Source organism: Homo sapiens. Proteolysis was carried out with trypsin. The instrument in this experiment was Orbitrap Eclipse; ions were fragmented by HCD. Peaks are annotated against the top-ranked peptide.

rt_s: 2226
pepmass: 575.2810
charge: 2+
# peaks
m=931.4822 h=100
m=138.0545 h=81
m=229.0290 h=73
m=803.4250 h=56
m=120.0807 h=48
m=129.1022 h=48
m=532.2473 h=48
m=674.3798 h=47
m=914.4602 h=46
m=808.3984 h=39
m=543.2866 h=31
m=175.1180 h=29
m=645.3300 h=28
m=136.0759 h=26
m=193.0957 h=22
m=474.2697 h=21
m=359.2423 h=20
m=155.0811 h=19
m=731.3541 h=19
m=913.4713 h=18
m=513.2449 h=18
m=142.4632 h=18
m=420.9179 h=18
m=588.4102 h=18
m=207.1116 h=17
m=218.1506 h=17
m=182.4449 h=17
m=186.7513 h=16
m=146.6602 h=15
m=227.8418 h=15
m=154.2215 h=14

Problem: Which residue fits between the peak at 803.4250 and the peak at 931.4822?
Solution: gap=128.0572; residue=glutamine (Q); residue mass=128.0586

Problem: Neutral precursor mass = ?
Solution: 1148.547 Da, which is the difference m/z − 1.00728 multiplied by 2.

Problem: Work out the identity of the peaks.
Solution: y1 +R (175.12), y3 +AL (359.24), y4 +D (474.27), y6 +TV (674.38), y7 +E (803.43), y8 +Q (931.48), y8-H2O (913.47), y8-NH3 (914.46), b2-CH4SO (155.08)

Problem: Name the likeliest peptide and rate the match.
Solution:
  AM(+15.99)QETVDALR (confidence 99%)

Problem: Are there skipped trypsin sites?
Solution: No, none.

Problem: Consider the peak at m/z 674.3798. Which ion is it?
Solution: The signal at m/z 674.3798 is annotated y6: the last 6 residues (TVDALR), charge 1+.

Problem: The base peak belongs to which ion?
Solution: Ion: y8. m/z: 931.4822. Corresponds to the last 8 residues (QETVDALR), charge 1+.

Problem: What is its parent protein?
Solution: Kinesin-like protein KIF21A (KIF21A, Q7Z4S6), residues 441 to 450.